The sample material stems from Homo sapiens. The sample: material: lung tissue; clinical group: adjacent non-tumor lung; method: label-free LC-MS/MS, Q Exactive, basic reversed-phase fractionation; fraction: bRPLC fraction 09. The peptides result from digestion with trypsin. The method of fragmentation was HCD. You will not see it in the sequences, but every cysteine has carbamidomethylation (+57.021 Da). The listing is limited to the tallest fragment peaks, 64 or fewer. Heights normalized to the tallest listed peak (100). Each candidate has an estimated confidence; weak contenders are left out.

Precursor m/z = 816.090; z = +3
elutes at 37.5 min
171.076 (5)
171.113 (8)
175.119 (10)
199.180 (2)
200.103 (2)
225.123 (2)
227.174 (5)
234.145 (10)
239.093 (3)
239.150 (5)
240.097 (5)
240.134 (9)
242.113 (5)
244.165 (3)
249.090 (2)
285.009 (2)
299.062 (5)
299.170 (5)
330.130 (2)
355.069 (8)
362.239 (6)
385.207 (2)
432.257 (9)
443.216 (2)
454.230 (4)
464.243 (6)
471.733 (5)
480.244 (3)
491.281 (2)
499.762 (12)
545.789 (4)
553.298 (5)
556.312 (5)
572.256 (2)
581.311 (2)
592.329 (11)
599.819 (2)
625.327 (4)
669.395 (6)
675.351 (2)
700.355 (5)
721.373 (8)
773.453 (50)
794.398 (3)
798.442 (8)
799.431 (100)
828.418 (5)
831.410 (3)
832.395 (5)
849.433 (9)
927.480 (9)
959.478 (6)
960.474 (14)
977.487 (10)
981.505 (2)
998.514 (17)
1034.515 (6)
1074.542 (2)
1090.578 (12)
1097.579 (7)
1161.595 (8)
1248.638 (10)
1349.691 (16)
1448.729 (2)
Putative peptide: VAQKELEEAVTSALQQETEKSK, probability 0.90
Molecular formula: C103H176N28O40; Share of listed intensity explained: 67%; From protein: Microtubule-actin cross-linking factor 1, isoforms 1/2/3/4/5 (MACF1, Q9UPN3); Residues: 3719-3740; Order not fixed by the main ion series: V1-A2, K4-E5, S21-K22
Annotation: 171.11: b2, 200.10: internal AQ, 234.15: y2, 299.17: b3, 330.13: internal EEA, 362.24: y3, 443.22: internal LEEA, 464.24: b8^2+, 480.24: y8-H2O^2+, 491.28: y4, 499.76: b9^2+, 545.79: y9^2+, 556.31: b5, 581.31: y10^2+, 592.33: y5, 599.82: b11^2+, 669.40: b6, 675.35: y12^2+, 721.37: y6, 798.44: b7, 799.43: b15^2+, 831.41: y7-H2O, 832.40: y7-NH3, 849.43: y7, 927.48: b8, 959.48: y8-H2O, 960.47: y8-NH3, 977.49: y8, 981.51: b9-NH3, 998.51: b9, 1034.52: b19-NH3^2+, 1074.54: y19^2+, 1090.58: y9, 1097.58: b10, 1161.60: y10, 1248.64: y11, 1349.69: y12